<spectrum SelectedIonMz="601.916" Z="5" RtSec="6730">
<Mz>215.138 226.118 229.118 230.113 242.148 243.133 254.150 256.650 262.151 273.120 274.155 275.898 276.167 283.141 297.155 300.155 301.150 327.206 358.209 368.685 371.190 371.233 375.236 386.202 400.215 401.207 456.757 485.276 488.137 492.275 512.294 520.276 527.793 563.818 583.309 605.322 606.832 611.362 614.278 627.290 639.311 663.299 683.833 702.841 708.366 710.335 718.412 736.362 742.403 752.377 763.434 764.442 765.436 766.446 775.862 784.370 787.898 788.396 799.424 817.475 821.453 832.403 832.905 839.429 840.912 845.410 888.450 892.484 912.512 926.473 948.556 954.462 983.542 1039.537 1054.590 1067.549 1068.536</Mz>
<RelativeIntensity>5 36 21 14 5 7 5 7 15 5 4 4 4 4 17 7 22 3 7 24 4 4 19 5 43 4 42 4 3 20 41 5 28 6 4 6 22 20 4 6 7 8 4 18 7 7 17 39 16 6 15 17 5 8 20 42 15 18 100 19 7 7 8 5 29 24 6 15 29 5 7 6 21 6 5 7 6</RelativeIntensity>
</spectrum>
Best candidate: NSLDSVSDRDHVLELLSAAAIGMVHLSR
Confidence: good
Formula: C127H213N39O43S | Theoretical neutral mass: 3004.5400 Da | Intensity explained: 59% | Source protein: Argininosuccinate lyase (argH, Q8X730) | Residues: 224-251 | Organism: Escherichia coli | Measured neutral mass: 3004.544 Da
Annotation:
int(LE-CO): 215.138
int(LD): 229.118
int(SAA): 230.113
int(AIG): 242.148
int(LE): 243.133
y4^2: 256.650
y2: 262.151
b3-H2O: 297.155
int(SAAA): 301.150
y3-NH3: 358.209
y3: 375.236
y7^2: 400.215
y8^2: 456.757
y9^2: 492.275
y4: 512.294
y10^2: 527.793
y12^2: 606.832
y5: 611.362
b12^2: 663.299
y6: 742.403
b14-NH3^2: 775.862
b14^2: 784.370
y7: 799.424
b15-NH3^2: 832.403
b15-NH3^2 isotope: 832.905
b15^2: 840.912
b16-H2O^2: 888.450
y8: 912.512
y9: 983.542
y10: 1054.590

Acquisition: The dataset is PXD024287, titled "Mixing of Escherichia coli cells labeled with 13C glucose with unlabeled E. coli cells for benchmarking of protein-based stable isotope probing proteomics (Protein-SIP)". This sample is of Escherichia coli origin. Sample details: strain: K-12; material: cell pellet; medium: M9 minimal medium with glucose. Cleaved with trypsin. Run on Q Exactive Plus, fragmented with HCD.